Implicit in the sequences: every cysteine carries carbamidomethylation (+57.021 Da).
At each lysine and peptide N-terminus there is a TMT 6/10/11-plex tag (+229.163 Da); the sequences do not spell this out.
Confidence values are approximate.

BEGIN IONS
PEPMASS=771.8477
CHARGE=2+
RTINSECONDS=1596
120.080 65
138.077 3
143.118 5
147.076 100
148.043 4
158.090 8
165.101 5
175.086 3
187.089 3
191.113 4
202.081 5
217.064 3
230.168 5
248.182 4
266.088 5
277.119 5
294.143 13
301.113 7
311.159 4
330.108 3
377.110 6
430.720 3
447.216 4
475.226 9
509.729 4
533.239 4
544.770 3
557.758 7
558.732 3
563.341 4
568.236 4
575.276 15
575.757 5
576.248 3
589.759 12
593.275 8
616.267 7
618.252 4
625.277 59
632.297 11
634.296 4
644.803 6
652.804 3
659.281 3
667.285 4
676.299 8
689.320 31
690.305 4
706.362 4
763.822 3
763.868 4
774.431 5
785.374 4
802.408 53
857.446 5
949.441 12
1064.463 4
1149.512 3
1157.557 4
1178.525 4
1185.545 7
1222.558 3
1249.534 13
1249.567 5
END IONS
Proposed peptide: GCQGGLM[+15.9949]DNAFQ (0.99)
Modifications: oxidation on M7
Elemental formula: C60[13C]4H100N17[15N]O22S2
Precursor error: +0.2 ppm
Intensity explained: 57%
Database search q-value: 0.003
Source protein: Cysteine peptidase 3 (A0A8K1NY12)
Position in protein: 212-223
Observed mass: 1541.681 Da
Cleavage: one end was not made by the enzyme
Order not fixed by the main ion series: G1-C2, N9-A10
Fragment ions:
147.076 → y1
294.143 → y2
447.216 → b2
575.276 → b3
632.297 → b4
689.320 → b5
802.408 → b6
949.441 → b7
1064.463 → b8
1249.534 → b10
277.119 → y2-NH3
785.374 → b6-NH3
1185.545 → b10-CH4SO
301.113 → int DNA
377.110 → int M[+15.9949]DN
120.080 → imm(F)
230.168 → tag ion

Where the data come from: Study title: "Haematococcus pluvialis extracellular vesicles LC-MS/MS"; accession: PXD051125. Conditions of this sample: organism: Haematococcus pluvialis; material: extracellular vesicles from culture medium; treatment: high light (350 µmol/m2/s) and sodium acetate (45 mM) stress; extract: exosome protein extraction kit, tryptic peptides; method: TMT labelling, HPLC fractionation, LC-MS/MS. The peptides come from proteins digested with trypsin.